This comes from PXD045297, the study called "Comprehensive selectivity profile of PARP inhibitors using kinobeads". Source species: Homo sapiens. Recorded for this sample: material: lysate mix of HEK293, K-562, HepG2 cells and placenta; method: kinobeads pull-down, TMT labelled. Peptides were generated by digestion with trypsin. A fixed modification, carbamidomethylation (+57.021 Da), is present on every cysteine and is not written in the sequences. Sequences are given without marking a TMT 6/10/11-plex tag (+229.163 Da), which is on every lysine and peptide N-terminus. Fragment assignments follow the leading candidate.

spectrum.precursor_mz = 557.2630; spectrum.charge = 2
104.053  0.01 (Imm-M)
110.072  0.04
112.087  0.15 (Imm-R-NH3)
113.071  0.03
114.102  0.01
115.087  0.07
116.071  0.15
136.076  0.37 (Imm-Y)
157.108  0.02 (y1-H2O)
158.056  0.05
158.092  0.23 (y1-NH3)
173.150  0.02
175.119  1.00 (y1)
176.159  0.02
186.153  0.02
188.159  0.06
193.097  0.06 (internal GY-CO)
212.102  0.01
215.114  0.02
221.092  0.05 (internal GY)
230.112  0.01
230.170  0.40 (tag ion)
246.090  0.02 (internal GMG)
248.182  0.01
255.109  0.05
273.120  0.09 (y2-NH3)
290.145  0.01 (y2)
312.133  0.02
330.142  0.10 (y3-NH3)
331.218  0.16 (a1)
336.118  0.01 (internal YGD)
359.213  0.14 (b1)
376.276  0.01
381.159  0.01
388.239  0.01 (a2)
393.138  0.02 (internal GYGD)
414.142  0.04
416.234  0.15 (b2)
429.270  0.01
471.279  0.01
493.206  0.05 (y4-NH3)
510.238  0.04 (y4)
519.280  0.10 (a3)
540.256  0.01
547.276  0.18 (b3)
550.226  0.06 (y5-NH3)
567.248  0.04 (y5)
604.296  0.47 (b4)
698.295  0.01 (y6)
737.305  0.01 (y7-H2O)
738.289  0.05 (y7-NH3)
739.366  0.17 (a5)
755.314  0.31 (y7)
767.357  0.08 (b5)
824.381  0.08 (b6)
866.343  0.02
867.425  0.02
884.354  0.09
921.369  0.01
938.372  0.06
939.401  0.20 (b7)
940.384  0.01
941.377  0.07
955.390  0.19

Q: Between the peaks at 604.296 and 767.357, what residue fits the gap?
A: A gap of 163.061 fits tyrosine (Y), residue mass 163.063.

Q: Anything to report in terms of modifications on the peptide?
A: No, there is none to report.

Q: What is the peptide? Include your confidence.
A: EGMGYGDR
How sure: 0.99

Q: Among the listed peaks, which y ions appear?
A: y1, y2, y4, y5, y6 and y7.

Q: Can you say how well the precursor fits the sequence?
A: From the calculated m/z, 557.2635, an error of -0.8 ppm follows.